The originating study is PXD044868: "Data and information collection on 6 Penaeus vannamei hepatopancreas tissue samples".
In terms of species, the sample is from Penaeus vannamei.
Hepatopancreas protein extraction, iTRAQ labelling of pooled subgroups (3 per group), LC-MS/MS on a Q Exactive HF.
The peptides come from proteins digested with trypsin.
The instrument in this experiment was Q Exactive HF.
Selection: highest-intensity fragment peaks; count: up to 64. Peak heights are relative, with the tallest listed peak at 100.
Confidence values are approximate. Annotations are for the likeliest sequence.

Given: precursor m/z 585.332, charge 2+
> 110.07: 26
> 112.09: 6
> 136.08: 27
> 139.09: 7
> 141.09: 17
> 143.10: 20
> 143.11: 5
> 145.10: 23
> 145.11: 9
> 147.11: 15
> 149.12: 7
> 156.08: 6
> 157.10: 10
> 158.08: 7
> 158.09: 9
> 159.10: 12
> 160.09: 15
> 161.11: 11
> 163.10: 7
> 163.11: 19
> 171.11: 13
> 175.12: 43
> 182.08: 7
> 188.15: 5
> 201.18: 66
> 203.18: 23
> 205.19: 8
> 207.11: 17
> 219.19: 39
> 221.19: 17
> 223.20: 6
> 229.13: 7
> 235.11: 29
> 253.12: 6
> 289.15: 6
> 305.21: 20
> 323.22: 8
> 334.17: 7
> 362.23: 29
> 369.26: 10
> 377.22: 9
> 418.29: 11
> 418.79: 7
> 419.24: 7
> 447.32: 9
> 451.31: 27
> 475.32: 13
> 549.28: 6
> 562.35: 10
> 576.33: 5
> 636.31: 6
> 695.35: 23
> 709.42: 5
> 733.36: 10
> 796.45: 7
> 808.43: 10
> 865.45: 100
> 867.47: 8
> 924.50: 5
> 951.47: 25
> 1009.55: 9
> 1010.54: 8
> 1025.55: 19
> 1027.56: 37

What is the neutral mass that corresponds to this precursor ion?
1168.649 Da, from (m/z − 1.00728) × 2.

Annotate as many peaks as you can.
175.12 [y1 +R]; 695.35 [y6]; 808.43 [y7 +I]; 362.23 [b1 +(itraq8)-G]; 475.32 [b2 +I]; 562.35 [b3 +S]; 709.42 [b4 +F]; 796.45 [b5 +S]; 924.50 [b6 +Q]; 158.09 [y1-NH3]; 229.13 [y2-NH3]; 447.32 [a2]; 576.33 [prec-H2O 2+]; 112.09 [imm. R-NH3]

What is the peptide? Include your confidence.
#1 (itraq8)-GISFSQAR: 99%

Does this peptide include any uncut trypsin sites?
No, none.

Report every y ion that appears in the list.
y1, y6 and y7.

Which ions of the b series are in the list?
b1, b2, b3, b4, b5 and b6.